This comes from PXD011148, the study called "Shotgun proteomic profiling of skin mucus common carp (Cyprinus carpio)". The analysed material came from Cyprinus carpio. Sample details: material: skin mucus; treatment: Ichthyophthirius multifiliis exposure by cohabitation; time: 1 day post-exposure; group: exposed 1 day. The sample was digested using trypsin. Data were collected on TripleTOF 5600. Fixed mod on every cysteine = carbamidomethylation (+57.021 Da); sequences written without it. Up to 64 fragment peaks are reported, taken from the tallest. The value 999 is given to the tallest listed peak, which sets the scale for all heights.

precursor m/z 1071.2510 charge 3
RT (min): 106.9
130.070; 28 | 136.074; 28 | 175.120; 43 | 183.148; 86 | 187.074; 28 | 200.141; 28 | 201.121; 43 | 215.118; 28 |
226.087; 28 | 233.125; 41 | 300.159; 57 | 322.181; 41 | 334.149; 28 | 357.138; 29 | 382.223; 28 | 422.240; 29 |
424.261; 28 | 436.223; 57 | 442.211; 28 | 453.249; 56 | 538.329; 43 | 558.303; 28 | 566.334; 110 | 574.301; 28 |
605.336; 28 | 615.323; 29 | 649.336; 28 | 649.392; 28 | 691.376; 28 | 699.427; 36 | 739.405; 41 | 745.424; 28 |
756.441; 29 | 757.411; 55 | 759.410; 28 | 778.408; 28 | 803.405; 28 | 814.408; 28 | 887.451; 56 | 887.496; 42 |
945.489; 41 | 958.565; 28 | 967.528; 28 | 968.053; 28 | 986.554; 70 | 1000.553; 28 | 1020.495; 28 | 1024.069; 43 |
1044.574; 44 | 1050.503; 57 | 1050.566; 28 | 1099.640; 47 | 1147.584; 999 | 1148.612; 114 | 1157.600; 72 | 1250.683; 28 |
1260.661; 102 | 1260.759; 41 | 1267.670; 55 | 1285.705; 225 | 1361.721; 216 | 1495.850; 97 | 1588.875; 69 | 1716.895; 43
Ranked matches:
1. GELSTIKSEVLQPIQNLTIPYMGPISGGLR, strong
Modified residues: none; Formula: C143H239N37O44S; Cleavages seen: 13 of 29; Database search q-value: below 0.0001; Residues whose order the peaks leave open: G1-E2, S4-E9, L11-Q12, P13-I14, N16-L17, P20-M22, P24-L29
Ion assignments: 175.120 [y1]; 699.427 [y7]; 756.441 [y8]; 1147.584 [y11]; 574.301 [y11²⁺]; 1260.661 [y12]; 1361.721 [y13]; 1588.875 [y15]; 1716.895 [y16]; 187.074 [b2]; 300.159 [b3]; 945.489 [b9]; 1044.574 [b10]; 1285.705 [b12]; 1495.850 [b14]; 739.405 [y8-NH3]; 1267.670 [b12-H2O]; 967.528 [b18-H2O²⁺]; 1024.069 [b19-H2O²⁺]; 453.249 [internal-PIQN]; 566.334 [internal-PIQNL]; 136.074 [imm. Y]